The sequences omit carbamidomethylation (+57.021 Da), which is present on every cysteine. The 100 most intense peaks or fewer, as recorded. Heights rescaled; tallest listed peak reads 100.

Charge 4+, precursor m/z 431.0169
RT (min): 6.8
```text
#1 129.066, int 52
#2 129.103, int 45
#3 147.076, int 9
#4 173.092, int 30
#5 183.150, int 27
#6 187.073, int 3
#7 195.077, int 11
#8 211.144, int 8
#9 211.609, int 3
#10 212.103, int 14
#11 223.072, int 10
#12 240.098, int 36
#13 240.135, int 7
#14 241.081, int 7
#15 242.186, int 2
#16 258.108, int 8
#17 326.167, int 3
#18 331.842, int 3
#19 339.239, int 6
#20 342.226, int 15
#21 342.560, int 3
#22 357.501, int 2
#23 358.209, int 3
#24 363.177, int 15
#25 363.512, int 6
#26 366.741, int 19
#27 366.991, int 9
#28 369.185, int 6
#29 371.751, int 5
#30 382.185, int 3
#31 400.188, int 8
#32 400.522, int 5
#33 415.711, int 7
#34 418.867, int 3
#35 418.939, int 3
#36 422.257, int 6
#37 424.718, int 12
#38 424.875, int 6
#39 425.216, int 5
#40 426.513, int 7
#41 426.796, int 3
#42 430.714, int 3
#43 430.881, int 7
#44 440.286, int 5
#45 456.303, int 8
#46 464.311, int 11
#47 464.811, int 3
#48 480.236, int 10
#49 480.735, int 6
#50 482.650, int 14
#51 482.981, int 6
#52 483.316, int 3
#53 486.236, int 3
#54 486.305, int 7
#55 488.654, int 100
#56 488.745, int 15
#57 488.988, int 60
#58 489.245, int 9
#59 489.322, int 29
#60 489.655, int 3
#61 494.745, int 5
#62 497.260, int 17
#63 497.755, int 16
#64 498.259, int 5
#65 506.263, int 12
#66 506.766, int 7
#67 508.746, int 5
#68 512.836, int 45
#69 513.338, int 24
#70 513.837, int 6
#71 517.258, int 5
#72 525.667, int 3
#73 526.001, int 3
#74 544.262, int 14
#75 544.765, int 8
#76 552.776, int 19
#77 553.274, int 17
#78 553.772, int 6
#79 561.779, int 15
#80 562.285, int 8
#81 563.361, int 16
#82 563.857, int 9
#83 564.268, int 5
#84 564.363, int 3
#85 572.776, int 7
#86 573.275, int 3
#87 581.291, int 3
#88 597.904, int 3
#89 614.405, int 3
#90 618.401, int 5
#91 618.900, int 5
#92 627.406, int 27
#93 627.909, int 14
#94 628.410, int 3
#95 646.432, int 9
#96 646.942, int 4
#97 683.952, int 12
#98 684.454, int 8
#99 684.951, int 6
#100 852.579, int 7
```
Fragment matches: y2+ +PG = 173.092; y4+ +GK = 358.209; y5+ +K = 486.305; y6+ +K = 614.405; y7++ +K = 371.751; y9++ +GK = 464.311; y10++ +P = 512.836; y10+++ = 342.226; y11++ +T = 563.361; y12++ +K = 627.406; y13++ +L = 683.952; y13+++ = 456.303; y14+++ +P = 488.654; y14++++ = 366.741; b2+ +EQ = 258.108; y12-H2O++ = 618.401; b2-H2O+ = 240.098; b2-NH3+ = 241.081; p-H2O++++ = 426.513; internal PLK = 339.239; internal PLKT = 440.286; y10+++ 13C = 342.560; y14++++ 13C = 366.991; y9++ 13C = 464.811; y14+++ 13C = 488.988; y14+++ 13C2 = 489.322; y14+++ 13C3 = 489.655; y10++ 13C = 513.338; y10++ 13C2 = 513.837; y12-H2O++ 13C = 618.900; y12++ 13C = 627.909; y12++ 13C2 = 628.410; y13++ 13C = 684.454; y13++ 13C2 = 684.951
Best match: EQPLKTPGKKKKGKPG (99%)
PTMs: none | Elemental formula: C77H137N23O21 | Calculated monoisotopic mass: 1720.0359 Da | Mass error: +1.5 ppm | Matched intensity: 49% | Bond coverage: 11 of 15 | Protein match: Parathyroid hormone-related protein (PTHLH, P12272) | Residues: 116-131 | Species: Homo sapiens | Neutral mass: 1720.038 Da

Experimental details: Species sampled: Homo sapiens. The sample: material: breast milk. Which fragmentation method? HCD.